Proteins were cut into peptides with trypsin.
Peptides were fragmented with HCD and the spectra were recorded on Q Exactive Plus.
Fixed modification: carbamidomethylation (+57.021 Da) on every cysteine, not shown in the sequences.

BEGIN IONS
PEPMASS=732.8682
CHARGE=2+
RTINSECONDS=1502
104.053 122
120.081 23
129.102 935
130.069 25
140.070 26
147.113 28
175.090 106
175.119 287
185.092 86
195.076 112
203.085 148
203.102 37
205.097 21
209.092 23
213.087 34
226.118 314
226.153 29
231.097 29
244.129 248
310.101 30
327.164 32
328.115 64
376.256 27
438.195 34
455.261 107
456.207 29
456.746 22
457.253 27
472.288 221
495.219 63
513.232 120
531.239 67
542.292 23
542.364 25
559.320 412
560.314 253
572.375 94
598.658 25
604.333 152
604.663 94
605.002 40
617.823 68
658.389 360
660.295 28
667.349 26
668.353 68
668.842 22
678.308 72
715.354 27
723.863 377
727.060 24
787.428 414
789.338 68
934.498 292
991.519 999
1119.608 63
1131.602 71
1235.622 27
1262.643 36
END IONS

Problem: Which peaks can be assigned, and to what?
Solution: y1 (175.12), y4 (472.29), y5 (559.32), y6 (658.39), y7 (787.43), y8 (934.50), y9 (991.52), y10 (1119.61), y10++ (560.31), y11++ (617.82), y12++ (668.35), b2 (231.10), b5 (531.24), b6 (678.31), y4-NH3 (455.26), y5-NH3 (542.29), b2-H2O (213.09), b3-H2O (328.12), b4-H2O (456.21), b5-H2O (513.23), b6-H2O (660.30), b7-H2O (789.34), a2 (203.10), p-H2O++ (723.86), SP internal (185.09), GF internal (205.10), DK internal (244.13), imm F (120.08)

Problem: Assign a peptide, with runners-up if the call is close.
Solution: ETDKGFEVSPSIR (99%)

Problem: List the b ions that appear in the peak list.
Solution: b2, b5 and b6.

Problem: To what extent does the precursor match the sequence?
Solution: The calculated m/z is 732.8701, so the error is -2.6 ppm.